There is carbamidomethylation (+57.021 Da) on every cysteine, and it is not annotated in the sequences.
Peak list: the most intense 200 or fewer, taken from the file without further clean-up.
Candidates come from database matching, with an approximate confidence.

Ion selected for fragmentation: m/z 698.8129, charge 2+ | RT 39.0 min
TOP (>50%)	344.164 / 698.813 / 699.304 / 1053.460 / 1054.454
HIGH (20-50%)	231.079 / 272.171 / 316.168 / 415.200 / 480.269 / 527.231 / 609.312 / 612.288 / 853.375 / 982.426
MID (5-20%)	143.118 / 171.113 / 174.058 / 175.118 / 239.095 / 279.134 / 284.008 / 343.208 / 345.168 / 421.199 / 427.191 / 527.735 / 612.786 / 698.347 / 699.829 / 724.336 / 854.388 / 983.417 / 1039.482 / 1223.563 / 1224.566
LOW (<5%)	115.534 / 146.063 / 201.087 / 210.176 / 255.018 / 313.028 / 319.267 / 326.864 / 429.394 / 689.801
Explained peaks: 175.118 y1 +R; 272.171 y2 +P; 343.208 y3 +A; 480.269 y4 +H; 609.312 y5 +E; 724.336 y6 +D; 853.375 y7 +E; 427.191 y7++; 982.426 y8 +E; 1053.460 y9 +A; 527.231 y9++; 1223.563 y11 +GL; 612.288 y11++; 174.058 b1 +(ac)-M; 231.079 b2 +G; 344.164 b3 +L; 415.200 b4 +A; 146.063 a1; 316.168 a3; 689.801 parent-H2O++; 698.813 parent++; 143.118 internal-GL-CO; 171.113 internal-GL; 201.087 internal-AE; 345.168 b3 isotope; 527.735 y9++ isotope; 612.786 y11++ isotope; 1054.454 y9 isotope; 1224.566 y11 isotope
What it could be:
#1 (ac)-MGLAEEDEHAPR (secure)
Modified residues: acetylation on the N-terminus; Calculated mass: 1395.6089 Da; Precursor error: +1.7 ppm; From protein: DNA-binding protein RFX5 (RFX5, P48382); Neutral mass: 1395.611 Da; Order not fixed by the main ion series: none

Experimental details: organism=Homo sapiens. How were the ions fragmented? By HCD.